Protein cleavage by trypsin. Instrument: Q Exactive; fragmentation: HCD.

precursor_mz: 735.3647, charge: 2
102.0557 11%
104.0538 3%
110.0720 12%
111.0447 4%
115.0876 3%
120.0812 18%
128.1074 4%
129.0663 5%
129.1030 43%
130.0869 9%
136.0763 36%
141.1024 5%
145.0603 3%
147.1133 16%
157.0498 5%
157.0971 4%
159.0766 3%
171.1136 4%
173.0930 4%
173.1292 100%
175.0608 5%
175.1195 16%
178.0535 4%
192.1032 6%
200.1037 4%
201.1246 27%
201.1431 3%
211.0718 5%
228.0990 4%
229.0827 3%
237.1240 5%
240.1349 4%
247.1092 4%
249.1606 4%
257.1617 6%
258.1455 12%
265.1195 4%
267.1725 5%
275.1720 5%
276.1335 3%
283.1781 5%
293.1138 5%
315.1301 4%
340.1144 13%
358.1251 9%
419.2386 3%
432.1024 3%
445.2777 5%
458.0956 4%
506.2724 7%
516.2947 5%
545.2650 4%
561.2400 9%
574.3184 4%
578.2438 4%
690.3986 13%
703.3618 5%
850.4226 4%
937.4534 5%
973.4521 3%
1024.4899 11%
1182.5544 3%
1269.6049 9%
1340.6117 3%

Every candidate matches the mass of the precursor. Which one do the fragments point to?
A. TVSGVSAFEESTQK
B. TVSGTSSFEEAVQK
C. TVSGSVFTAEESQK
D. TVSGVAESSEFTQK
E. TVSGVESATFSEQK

Candidate B. b and y ions matched to peaks: 5 for A, 11 for B, 6 for C, 5 for D and 5 for E.

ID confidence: secure
Marked peaks: 173.1292: a2, 129.1030: y1-H2O, 201.1246: b2, 120.0812: Imm-F, 147.1133: y1, 258.1455: y2-NH3, 102.0557: Imm-E, 1024.4899: y9, 1269.6049: y12, 130.0869: y1-NH3, 257.1617: y2-H2O, 445.2777: y4, 937.4534: y8, 275.1720: y2, 703.3618: y6, 171.1136: int AV, 850.4226: y7, 574.3184: y5, 159.0766: int GT, 1182.5544: y11, 145.0603: int SG